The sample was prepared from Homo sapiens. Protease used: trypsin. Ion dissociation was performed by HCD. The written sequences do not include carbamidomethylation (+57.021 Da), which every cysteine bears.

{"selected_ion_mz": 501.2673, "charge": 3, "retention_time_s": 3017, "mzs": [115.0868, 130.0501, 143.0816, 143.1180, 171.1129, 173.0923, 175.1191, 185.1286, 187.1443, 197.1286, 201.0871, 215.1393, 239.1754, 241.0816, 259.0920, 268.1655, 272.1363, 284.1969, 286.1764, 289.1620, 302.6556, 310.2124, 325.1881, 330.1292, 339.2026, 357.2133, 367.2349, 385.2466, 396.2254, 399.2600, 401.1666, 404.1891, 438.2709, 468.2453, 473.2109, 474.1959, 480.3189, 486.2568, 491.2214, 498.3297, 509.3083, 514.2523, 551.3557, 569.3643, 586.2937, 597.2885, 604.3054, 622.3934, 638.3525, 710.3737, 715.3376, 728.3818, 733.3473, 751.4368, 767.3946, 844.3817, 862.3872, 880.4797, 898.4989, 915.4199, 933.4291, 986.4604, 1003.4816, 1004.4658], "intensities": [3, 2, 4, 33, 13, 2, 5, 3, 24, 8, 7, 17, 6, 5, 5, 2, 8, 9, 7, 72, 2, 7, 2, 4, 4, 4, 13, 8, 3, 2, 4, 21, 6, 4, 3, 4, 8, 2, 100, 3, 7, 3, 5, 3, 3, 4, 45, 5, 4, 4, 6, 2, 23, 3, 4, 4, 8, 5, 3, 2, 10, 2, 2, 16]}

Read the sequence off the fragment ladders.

Since the precursor at m/z 501.2673 has charge 3+, its neutral mass is 1500.780 Da.

The y series goes from the C-terminus, and its starting value is water plus a proton (19.018):
y1 175.1191: +156.1013 = R
y2 289.1620: +114.0429 = N
y3 404.1891: +115.0271 = D
y4 491.2214: +87.0323 = S
y5 604.3054: +113.0840 = L/I
y6 733.3473: +129.0419 = E
y7 862.3872: +129.0399 = a gap consistent with E
y8 933.4291: +71.0419 = A
y9 1004.4658: +71.0367 = A
Delta (MH+ - last y): 497.32 = residues not identified by this step

b series, read from the N-terminus, starting from a proton (1.007):
b2 171.1129: +170.1056 = a gap that fits A + V, or G + L/I (order open)
b3 284.1969: +113.0840 = L/I
b4 385.2466: +101.0497 = T
b5 498.3297: +113.0831 = L/I
b6 569.3643: +71.0346 = A

These steps get as far as {170.1056}LTLAA{129.0399}ELSDNR, leaving the gaps open. Leu and Ile weigh the same, so both are written L.

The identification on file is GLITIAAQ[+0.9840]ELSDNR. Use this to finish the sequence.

GL weighs 170.106, for the gap of 170.1056.
Q[+0.9840] weighs 129.043, for the gap of 129.0399.
Its calculated mass is 1500.778 Da, and the precursor gives 1500.780.

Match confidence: 0.99
Ions assigned:
* 175.1191 = y(1)
* 289.1620 = y(2)
* 404.1891 = y(3)
* 491.2214 = y(4)
* 604.3054 = y(5)
* 302.6556 = y(5)^2
* 733.3473 = y(6)
* 862.3872 = y(7)
* 933.4291 = y(8)
* 1004.4658 = y(9)
* 171.1129 = b(2)
* 284.1969 = b(3)
* 385.2466 = b(4)
* 498.3297 = b(5)
* 569.3643 = b(6)
* 272.1363 = y(2)-NH3
* 473.2109 = y(4)-H2O
* 474.1959 = y(4)-NH3
* 586.2937 = y(5)-H2O
* 715.3376 = y(6)-H2O
* 844.3817 = y(7)-H2O
* 915.4199 = y(8)-H2O
* 986.4604 = y(9)-H2O
* 367.2349 = b(4)-H2O
* 480.3189 = b(5)-H2O
* 551.3557 = b(6)-H2O
* 622.3934 = b(7)-H2O
* 751.4368 = b(8)-H2O
* 880.4797 = b(9)-H2O
* 143.1180 = a(2)
* 115.0868 = internal AA-CO
* 143.0816 = internal AA
* 173.0923 = internal AQ[+0.9840]-CO
* 185.1286 = internal IA
* 187.1443 = internal IT-CO
* 197.1286 = internal IT-H2O
* 201.0871 = internal AQ[+0.9840]
* 215.1393 = internal IT
* 241.0816 = internal Q[+0.9840]E-H2O
* 259.0920 = internal Q[+0.9840]E
* 268.1655 = internal TIA-H2O
* 286.1764 = internal TIA
* 330.1292 = internal AQ[+0.9840]E
* 357.2133 = internal TIAA
* 399.2600 = internal ITIA
* 401.1666 = internal AAQ[+0.9840]E